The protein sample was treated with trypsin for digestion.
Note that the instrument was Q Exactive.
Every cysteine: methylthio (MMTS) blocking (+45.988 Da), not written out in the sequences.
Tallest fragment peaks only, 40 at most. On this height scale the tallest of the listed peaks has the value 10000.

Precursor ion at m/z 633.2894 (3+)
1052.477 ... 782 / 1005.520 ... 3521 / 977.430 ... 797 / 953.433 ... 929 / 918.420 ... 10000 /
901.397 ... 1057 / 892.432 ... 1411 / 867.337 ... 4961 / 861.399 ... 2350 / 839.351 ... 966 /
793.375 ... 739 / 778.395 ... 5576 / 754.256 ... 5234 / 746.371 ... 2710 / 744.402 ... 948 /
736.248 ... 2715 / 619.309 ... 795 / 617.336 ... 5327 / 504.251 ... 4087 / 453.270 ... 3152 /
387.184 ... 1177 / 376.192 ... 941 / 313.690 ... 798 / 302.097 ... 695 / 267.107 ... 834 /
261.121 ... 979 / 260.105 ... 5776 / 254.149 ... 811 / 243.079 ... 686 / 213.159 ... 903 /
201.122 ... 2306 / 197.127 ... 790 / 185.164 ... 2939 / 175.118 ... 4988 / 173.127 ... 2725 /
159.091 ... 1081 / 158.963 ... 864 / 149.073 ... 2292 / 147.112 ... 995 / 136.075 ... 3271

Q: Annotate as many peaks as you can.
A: [(175.118, "y1+"), (376.192, "y3+"), (504.251, "y4+"), (617.336, "y5+"), (746.371, "y6+"), (861.399, "y7+"), (918.420, "y8+"), (267.107, "b2+"), (754.256, "b6+"), (867.337, "b7+"), (901.397, "y8-NH3+"), (736.248, "b6-H2O+"), (839.351, "a7+"), (302.097, "internal-GDE")]

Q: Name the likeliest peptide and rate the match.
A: EHNEEDIIGDELQNSR
Estimated probability: 99%

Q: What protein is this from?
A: Rho-GTPase-activating protein RGD3 (RGD3, P38870), residues 5 to 20.

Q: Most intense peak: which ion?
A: m/z: 918.420 | Ion: y8+ | Description: the last 8 residues (GDELQNSR), charge 1+